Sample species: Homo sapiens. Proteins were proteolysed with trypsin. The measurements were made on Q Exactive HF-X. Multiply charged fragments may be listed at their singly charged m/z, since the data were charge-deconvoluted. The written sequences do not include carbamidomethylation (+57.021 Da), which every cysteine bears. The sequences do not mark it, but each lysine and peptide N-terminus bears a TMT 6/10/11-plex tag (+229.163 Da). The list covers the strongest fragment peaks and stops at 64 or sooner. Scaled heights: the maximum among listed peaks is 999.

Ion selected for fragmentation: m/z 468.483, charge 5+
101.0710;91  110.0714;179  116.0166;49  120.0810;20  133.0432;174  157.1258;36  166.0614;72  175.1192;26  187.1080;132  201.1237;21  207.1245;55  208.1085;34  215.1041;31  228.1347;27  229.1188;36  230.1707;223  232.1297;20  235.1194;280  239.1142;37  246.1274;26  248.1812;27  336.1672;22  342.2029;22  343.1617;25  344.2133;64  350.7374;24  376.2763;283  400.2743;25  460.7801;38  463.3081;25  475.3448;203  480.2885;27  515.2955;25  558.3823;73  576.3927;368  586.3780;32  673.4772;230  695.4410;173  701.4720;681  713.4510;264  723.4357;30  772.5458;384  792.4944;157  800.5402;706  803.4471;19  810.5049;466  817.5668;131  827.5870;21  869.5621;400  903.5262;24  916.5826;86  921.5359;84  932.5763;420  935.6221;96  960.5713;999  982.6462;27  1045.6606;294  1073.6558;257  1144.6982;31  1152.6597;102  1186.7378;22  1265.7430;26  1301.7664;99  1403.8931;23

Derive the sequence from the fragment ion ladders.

The precursor at m/z 468.483, charge 5+, has a neutral mass of 2337.379 Da.

y ladder (C-terminus first), start = water + proton (19.018):
y1 376.2763: +357.2585 = K(+229.16)
y2 475.3448: +99.0685 = V
y3 576.3927: +101.0479 = T
y4 713.4510: +137.0583 = H
y5 810.5049: +97.0539 = P
y? 1152.6597: +342.1548 = a gap of unknown composition
y? 1265.7430: +113.0833 = L/I
MH+ exceeds the last y ion by 1072.64, corresponding to a gap of unknown composition

b series, N-terminal end first, starting from the mass of a proton (1.007):
b1 344.2133: +343.2060 = N with the terminal +229.16
b2 701.4720: +357.2587 = K(+229.16)
b3 800.5402: +99.0682 = V
b4 960.5713: +160.0311 = C(+57.02)
b5 1073.6558: +113.0845 = L/I
b6 1186.7378: +113.0820 = L/I
b7 1301.7664: +115.0286 = D

Across the two ladders, b 1301.7664 to the complement of y 810.5049: 227.12 = possibly A + R, or L/I + N, or Q + V

Sequence with mass gaps: NKVCLLD[gap 227.12]PHTVK. Leu and Ile weigh the same, so both are written L.

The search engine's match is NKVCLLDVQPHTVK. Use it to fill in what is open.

The gap of 227.12 is VQ, calculated 227.127.
Total: 2337.381 Da calculated, 2337.379 Da from the precursor.

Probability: 0.99
Explained peaks: {"y(1)+": 376.2763, "y(2)+": 475.3448, "y(3)+": 576.3927, "y(4)+": 713.4510, "y(5)+": 810.5049, "y(8)+": 1152.6597, "y(9)+": 1265.7430, "b(1)+": 344.2133, "b(2)+": 701.4720, "b(3)+": 800.5402, "b(4)+": 960.5713, "b(5)+": 1073.6558, "b(6)+": 1186.7378, "b(7)+": 1301.7664, "y(3)-H2O+": 558.3823, "y(4)-H2O+": 695.4410, "y(5)-H2O+": 792.4944, "y(6)-NH3+": 921.5359, "y(6)-H2O++": 460.7801, "a(2)+": 673.4772, "a(3)+": 772.5458, "a(4)+": 932.5763, "a(5)+": 1045.6606, "DV-CO internal": 187.1080, "TV internal": 201.1237, "PH-CO internal": 207.1245, "DV internal": 215.1041, "VQ internal": 228.1347, "LD internal": 229.1188, "PH internal": 235.1194, "HT internal": 239.1142, "PHT internal": 336.1672, "LLD internal": 342.2029, "DVQ internal": 343.1617, "Q immonium": 101.0710, "H immonium": 110.0714, "C(cam) immonium": 133.0432, "intact tag": 230.1707}